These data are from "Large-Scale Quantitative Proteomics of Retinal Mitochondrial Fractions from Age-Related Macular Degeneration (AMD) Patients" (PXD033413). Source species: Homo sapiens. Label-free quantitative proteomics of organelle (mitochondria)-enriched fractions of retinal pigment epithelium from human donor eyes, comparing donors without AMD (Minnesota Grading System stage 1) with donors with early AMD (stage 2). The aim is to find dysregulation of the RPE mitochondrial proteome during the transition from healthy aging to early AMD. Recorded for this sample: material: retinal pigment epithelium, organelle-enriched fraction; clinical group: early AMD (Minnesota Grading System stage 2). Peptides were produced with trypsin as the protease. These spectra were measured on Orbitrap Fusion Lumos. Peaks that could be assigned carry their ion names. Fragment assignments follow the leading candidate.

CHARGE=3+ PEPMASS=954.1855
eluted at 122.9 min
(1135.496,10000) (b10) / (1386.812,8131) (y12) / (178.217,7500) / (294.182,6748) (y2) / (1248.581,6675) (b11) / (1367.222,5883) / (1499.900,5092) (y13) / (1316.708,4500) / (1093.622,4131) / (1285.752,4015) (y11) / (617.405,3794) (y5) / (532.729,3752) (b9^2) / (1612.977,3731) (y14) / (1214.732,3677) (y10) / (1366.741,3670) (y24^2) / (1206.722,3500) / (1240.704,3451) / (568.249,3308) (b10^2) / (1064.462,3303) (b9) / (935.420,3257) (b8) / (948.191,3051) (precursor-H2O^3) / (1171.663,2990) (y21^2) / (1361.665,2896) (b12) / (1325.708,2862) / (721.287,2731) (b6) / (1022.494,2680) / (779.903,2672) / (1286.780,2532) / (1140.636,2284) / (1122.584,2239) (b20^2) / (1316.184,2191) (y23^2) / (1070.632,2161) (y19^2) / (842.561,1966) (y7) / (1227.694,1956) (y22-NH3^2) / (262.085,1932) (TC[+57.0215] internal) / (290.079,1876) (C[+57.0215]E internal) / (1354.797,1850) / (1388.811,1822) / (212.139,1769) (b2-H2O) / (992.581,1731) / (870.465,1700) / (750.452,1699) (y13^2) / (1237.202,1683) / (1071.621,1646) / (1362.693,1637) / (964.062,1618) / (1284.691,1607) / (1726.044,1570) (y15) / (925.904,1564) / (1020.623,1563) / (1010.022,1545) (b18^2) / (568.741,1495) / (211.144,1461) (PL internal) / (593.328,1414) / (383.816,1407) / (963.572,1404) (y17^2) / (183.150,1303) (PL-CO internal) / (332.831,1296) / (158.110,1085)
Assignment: KTC[+57.0215]ESDTLEALLLTASERPKPLLFK (0.99)
Modified residues: carbamidomethylation on C3; Chemical formula: C127H214N32O40S; Calculated mass: 2859.5416 Da; Intensity explained: 61%; Cleavages seen: 15 of 24; Observed mass: 2859.535 Da